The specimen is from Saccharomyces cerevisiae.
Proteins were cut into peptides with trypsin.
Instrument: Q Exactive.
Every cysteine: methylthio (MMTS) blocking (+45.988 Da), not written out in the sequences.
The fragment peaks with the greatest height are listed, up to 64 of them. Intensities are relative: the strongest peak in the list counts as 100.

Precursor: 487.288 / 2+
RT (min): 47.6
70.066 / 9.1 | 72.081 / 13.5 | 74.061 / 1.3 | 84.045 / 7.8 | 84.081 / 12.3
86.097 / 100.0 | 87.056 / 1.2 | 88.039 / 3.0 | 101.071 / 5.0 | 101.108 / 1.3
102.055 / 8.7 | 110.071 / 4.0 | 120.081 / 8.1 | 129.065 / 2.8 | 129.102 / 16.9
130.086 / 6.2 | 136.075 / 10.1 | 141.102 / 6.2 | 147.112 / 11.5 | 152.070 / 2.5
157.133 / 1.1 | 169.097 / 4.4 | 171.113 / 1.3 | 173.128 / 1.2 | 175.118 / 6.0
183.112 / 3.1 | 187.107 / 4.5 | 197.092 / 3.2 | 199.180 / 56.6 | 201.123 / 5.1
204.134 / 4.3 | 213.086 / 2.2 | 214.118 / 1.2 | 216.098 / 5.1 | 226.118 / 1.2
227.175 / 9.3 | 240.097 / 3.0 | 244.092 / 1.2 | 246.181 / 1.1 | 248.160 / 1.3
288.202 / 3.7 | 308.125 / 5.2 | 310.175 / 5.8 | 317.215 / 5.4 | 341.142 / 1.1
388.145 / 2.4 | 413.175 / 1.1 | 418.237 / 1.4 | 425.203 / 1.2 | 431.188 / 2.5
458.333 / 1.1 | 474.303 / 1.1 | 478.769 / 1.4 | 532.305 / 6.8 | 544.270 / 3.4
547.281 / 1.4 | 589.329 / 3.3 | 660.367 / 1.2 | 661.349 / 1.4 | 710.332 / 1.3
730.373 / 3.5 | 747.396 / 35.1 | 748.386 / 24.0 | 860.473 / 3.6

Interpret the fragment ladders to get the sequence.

The precursor sits at m/z 487.288 with charge 2+, so the neutral mass is 972.561 Da.

y ions, from the C-terminus, starting at water plus a proton (19.018):
y1 147.112: +128.094 = K
y2 204.134: +57.022 = G
y3 317.215: +113.081 = L/I
y5 532.305: +215.090 = possibly N + T, or Q + S
y6 660.367: +128.062 = Q
y7 747.396: +87.029 = S
y8 860.473: +113.077 = L/I
From the last y ion to the whole peptide (MH+): 113.10 = L/I

That gives LLSQ<gap 215.090>LGK; these steps do not settle the rest. Leu and Ile weigh the same, so both are written L.

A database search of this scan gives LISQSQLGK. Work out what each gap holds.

- SQ: calculated 215.091, observed 215.090
Calculated mass 972.560 Da; observed 972.561 Da.

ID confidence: 0.99
Ion assignments:
147.112 → y1
204.134 → y2
317.215 → y3
532.305 → y5
660.367 → y6
747.396 → y7
860.473 → y8
227.175 → b2
129.102 → y1-H2O
130.086 → y1-NH3
187.107 → y2-NH3
730.373 → y7-NH3
199.180 → a2
478.769 → precursor-NH3++
171.113 → internal-LG
173.128 → internal-IS-CO
183.112 → internal-IS-H2O
201.123 → internal-IS
216.098 → internal-SQ
431.188 → internal-SQSQ
84.045 → Q-NH3 immonium
84.081 → K-NH3 immonium
86.097 → L/I immonium
101.071 → Q immonium
101.108 → K immonium